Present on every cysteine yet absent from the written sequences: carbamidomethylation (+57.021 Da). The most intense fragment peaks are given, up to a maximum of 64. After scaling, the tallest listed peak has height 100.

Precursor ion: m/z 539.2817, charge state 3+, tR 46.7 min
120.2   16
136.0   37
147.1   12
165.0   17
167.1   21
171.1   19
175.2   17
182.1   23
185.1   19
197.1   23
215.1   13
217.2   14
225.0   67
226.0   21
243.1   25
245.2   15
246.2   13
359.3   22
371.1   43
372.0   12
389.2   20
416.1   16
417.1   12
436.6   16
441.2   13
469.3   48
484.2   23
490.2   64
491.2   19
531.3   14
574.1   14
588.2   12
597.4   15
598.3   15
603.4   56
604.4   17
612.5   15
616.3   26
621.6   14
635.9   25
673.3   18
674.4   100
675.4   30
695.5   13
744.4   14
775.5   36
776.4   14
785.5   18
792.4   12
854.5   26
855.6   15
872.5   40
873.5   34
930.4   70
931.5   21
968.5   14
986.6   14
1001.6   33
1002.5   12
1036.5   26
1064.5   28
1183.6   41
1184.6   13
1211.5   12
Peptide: EMQIQNPTAIMIAR (confidence 0.99)
Modifications: none; Molecular formula: C68H118N20O21S2; Matched intensity: 42%; Backbone bonds with an ion: 10 of 13; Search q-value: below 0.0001
Annotation:
175.2  y1
246.2  y2
359.3  y3
490.2  y4
603.4  y5
674.4  y6
775.5  y7
872.5  y8
436.6  y8++
986.6  y9
389.2  b3
744.4  b6
854.5  y8-H2O
968.5  y9-H2O
243.1  b2-H2O
371.1  b3-H2O
484.2  b4-H2O
372.0  b3-H2O M+1
491.2  y4 M+1
604.4  y5 M+1
675.4  y6 M+1
776.4  y7 M+1
855.6  y8-H2O M+1

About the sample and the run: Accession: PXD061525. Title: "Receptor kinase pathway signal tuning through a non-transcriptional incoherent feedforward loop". The biological source of the sample is Arabidopsis thaliana. Conditions of this sample: treatment: CLE45 peptide; material: roots; dose: 20 nM; time: 3 h treatment; extract: anti-GFP immunoprecipitate, gel lane 15-250 kDa. Protease: trypsin. For these measurements the instrument was Orbitrap Fusion. Fragment tolerance: 0.5 m/z.